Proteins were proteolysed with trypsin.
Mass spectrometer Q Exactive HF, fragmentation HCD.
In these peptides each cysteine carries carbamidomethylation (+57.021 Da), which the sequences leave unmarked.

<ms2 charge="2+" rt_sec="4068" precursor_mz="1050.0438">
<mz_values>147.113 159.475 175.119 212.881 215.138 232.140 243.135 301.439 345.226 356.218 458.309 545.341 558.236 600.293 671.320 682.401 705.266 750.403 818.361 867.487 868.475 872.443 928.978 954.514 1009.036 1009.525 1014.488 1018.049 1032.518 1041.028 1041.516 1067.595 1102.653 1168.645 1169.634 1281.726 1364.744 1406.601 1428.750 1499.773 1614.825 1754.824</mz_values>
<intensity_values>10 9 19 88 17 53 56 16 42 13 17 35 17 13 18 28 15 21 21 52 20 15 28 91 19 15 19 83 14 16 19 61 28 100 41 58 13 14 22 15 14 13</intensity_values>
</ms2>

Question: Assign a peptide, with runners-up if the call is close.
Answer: IEIEDAM(+15.99)LTLSGQHSIIGR
Confidence: very high
Other contenders: none

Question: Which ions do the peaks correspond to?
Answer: 175.119 (y1), 232.140 (y2), 345.226 (y3), 458.309 (y4), 545.341 (y5), 682.401 (y6), 867.487 (y8), 954.514 (y9), 1067.595 (y10), 1168.645 (y11), 1281.726 (y12), 1428.750 (y13), 750.403 (y14(2+)), 1614.825 (y15), 872.443 (y16(2+)), 928.978 (y17(2+)), 243.135 (b2), 356.218 (b3), 600.293 (b5), 671.320 (b6), 818.361 (b7), 1014.488 (b9-H2O), 215.138 (a2), 1018.049 (p-CH4SO(2+)), 1041.028 (p-H2O(2+))

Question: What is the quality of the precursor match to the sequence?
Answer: Calc. m/z 1050.0437, error +0.1 ppm.

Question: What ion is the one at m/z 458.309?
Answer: Peak m/z 458.309 -> y4: the last 4 residues (IIGR), charge 1+.

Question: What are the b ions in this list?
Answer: b2, b3, b5, b6 and b7.

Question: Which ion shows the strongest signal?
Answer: Assignment for m/z 1168.645: y11, i.e. the last 11 residues (TLSGQHSIIGR), charge 1+.